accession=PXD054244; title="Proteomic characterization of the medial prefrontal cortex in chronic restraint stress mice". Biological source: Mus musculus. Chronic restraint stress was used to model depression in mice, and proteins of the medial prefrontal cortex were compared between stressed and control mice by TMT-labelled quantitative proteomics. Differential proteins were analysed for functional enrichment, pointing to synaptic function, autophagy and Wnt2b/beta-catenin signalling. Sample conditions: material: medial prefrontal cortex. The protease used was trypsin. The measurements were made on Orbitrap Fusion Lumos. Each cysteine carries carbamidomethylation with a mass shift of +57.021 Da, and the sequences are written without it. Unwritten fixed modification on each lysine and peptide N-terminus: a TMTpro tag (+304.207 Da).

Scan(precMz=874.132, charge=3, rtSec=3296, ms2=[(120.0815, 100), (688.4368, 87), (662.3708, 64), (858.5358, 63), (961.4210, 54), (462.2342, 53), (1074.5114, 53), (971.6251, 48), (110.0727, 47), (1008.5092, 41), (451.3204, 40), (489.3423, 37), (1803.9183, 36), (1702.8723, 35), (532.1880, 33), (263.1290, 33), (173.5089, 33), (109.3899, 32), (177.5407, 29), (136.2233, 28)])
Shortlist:
* LAQALGLPYSEVIEASPDGTER (confidence 0.90)
Explained intensity: 42%; Backbone bonds with an ion: 7 of 21; Protein: Probable leucine--tRNA ligase, mitochondrial (Lars2, Q8VDC0); Location: 385-406; Organism: Mus musculus; Order taken from the database: L1-A2, Q3-A4, L5-G6, P8-V12, E14-D18, G19-R22
Labelled peaks: 462.2342 y4, 489.3423 b2, 688.4368 b4, 858.5358 b6, 961.4210 y9, 971.6251 b7, 1074.5114 y10